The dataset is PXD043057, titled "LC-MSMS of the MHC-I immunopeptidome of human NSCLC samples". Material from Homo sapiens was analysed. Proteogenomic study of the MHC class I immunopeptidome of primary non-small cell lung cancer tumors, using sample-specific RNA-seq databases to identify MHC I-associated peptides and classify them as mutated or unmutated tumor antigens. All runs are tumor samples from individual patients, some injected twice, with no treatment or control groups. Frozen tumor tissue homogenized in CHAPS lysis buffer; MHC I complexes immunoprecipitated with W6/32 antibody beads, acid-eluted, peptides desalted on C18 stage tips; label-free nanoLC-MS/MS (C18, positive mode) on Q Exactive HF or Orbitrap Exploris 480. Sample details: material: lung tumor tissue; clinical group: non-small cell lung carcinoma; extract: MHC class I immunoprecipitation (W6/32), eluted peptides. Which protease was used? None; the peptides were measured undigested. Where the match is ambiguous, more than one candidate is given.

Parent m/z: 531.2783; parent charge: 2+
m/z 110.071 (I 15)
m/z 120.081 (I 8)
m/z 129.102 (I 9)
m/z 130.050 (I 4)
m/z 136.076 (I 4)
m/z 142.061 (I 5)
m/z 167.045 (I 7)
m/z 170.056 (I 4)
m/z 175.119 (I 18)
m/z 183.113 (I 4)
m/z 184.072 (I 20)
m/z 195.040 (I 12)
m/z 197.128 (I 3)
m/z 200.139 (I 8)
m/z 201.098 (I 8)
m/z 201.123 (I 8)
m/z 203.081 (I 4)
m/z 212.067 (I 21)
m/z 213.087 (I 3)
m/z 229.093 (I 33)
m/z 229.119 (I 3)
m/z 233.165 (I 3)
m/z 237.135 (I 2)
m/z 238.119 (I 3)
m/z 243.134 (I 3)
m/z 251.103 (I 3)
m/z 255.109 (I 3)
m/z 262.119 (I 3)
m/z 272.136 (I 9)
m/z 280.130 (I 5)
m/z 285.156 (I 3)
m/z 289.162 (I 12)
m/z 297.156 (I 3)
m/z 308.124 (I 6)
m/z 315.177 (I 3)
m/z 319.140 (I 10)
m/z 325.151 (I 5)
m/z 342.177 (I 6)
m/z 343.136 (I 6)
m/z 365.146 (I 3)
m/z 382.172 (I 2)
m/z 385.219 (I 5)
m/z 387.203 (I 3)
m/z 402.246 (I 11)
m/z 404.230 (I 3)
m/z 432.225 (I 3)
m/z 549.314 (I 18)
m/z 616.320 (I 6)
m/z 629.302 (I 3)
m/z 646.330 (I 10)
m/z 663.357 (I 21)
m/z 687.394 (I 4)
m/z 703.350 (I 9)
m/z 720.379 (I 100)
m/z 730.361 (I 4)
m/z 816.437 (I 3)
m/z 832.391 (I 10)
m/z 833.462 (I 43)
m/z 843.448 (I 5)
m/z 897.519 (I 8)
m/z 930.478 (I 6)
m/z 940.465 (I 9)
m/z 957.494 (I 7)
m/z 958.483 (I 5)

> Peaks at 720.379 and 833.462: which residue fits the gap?
Here the gap is 113.083, a match for leucine or isoleucine (L/I) with its residue mass of 113.084.

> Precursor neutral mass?
The calculation (m/z − 1.00728) × 2 returns 1060.542 Da.

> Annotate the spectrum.
mz,ion
120.081,F immonium
175.119,y1
201.098,a2
212.067,b2-NH3
229.093,b2
262.119,NF internal
272.136,y2-NH3
285.156,NLG internal
289.162,y2
319.140,GNF internal
325.151,b3-NH3
342.177,b3
382.172,b4-NH3
385.219,y3-NH3
402.246,y3
432.225,LGNF internal
549.314,y4
646.330,y5-NH3
663.357,y5
703.350,y6-NH3
720.379,y6
816.437,y7-NH3
833.462,y7
930.478,y8-NH3

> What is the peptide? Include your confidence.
{"NNLGNFINR": 0.99}

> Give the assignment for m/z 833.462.
For m/z 833.462, the assignment is y7: the last 7 residues (LGNFINR), charge 1+.

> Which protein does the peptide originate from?
Methionine--tRNA ligase, cytoplasmic (MARS1, P56192), residues 648 to 656.